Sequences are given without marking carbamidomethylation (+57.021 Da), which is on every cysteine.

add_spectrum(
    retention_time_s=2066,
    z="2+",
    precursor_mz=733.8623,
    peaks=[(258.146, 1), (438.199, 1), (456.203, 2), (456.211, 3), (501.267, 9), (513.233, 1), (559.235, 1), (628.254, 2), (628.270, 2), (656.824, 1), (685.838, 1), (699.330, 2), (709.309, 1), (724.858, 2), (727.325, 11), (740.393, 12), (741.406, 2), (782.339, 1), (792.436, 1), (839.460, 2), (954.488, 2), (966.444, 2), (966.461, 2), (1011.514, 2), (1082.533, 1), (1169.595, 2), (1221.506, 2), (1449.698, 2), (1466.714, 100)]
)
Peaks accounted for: prec = 1466.714, y7 = 740.393, b8 = 727.325, y4 = 501.267, b5 = 456.211, y10 = 1011.514, y9 = 954.488, b11 = 966.461, b7 = 628.254, y8 = 839.460, y12 = 1169.595, a8 = 699.330, prec-H2O^2 = 724.858, b8-H2O = 709.309, b6 = 513.233, y2-NH3 = 258.146, b5-H2O = 438.199, y11 = 1082.533
Sequence: PAESAGDVPAAPEQK (almost certain, 99%)
Molecular formula: C62H99N17O24
Calculated monoisotopic mass: 1465.7049 Da
Error: +3.5 ppm
Explained intensity: 89%
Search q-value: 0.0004
Observed mass: 1465.710 Da

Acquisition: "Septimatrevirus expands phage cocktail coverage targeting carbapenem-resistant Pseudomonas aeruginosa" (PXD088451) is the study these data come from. Protein cleavage by trypsin. Spectra were acquired on timsTOF HT.